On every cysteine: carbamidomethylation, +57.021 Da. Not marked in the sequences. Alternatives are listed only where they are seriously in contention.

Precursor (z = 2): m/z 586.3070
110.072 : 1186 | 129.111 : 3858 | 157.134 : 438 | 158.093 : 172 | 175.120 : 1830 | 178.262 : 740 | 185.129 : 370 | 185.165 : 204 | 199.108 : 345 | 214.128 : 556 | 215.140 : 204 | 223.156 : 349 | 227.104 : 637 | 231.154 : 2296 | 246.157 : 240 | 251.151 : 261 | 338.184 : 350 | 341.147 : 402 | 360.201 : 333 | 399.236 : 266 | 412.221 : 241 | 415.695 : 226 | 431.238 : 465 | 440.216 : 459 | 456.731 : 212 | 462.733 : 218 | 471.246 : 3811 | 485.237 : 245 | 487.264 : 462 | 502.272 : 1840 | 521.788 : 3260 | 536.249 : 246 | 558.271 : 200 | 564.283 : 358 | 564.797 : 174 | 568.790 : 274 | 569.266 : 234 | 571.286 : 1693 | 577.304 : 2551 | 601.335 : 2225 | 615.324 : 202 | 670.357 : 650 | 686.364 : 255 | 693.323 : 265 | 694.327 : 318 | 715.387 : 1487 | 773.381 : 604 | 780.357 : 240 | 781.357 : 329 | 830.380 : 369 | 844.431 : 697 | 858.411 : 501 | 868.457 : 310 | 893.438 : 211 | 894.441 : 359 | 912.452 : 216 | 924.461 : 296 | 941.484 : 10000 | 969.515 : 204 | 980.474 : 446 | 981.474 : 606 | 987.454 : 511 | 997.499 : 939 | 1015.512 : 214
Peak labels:
175.120: y1 +R
601.335: y5
773.381: y7 +GD
521.788: y9^2+ +LR
399.236: b3 +ELR
571.286: b5 +GD
670.357: b6 +V
868.457: b8 +PT
997.499: b9 +E
158.093: y1-NH3
485.237: y4-NH3
912.452: y8-NH3
456.731: y8-NH3^2+
980.474: b9-NH3
215.140: a2
577.304: p-H2O^2+
Proposed peptides:
1) ELRGDVPTER, probability 98%
Modified residues: none
Molecular formula: C48H82N16O18
Calculated monoisotopic mass: 1170.5993 Da
Share of listed intensity explained: 29%
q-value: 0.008
Precursor neutral mass: 1170.599 Da

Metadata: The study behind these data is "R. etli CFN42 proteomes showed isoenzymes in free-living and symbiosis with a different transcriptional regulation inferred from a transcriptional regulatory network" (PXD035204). The origin of the sample is Rhizobium etli CFN 42. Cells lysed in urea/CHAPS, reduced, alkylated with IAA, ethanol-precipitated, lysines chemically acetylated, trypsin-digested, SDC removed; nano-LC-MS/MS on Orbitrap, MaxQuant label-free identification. Conditions of this sample: strain: CFN42; material: bacteroids from root nodules; setting: symbiosis with Phaseolus vulgaris; time: 18 days post-inoculation. Enzyme used for proteolysis: trypsin. Setup: LTQ, HCD.